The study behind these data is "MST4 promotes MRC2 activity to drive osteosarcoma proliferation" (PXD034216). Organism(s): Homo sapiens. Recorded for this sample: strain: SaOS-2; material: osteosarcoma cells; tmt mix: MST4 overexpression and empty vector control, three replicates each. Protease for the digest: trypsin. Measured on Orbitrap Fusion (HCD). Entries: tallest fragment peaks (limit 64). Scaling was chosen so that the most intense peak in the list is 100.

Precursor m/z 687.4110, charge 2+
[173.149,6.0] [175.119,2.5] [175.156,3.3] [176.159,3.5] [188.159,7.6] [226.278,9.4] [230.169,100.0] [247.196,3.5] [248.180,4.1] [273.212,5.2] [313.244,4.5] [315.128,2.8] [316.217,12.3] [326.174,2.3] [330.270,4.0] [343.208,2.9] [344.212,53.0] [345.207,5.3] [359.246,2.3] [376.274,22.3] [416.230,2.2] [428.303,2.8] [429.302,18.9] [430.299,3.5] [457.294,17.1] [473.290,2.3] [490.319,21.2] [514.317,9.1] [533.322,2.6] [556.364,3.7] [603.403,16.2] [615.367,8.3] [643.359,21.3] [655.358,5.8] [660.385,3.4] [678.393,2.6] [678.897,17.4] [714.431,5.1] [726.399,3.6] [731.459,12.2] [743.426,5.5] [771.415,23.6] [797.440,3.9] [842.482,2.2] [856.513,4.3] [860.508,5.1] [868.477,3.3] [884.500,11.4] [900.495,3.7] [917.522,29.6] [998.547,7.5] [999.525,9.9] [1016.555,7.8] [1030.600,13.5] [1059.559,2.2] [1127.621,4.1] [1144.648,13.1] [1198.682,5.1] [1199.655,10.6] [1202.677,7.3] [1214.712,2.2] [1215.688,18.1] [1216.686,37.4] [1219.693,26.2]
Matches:
1) (+229.16)-NIGEQLNK(+229.16)	secure, 99%
Mods: a TMT 6/10/11-plex tag on the N-terminus and a TMT 6/10/11-plex tag on K8
Theoretical neutral mass: 1372.8080 Da
Protein: TRAF family member-associated NF-kappa-B activator (TANK, Q92844)
Protein positions: 4-11
Neutral mass: 1372.807 Da
Residues the ladder does not order: none
Explained peaks:
230.169 → whole tag
344.212 → b1+
917.522 → y6+
771.415 → b5+
376.274 → y1+
643.359 → b4+
490.319 → y2+
429.302 → a2+
678.897 → precursor-NH3++
457.294 → b2+
603.403 → y3+
1030.600 → y7+
316.217 → a1+
731.459 → y4+
884.500 → b6+
514.317 → b3+
615.367 → a4+
998.547 → b7+
743.426 → a5+
714.431 → y4-NH3+
860.508 → y5+
900.495 → y6-NH3+
315.128 → internal GEQ
473.290 → y2-NH3+
359.246 → y1-NH3+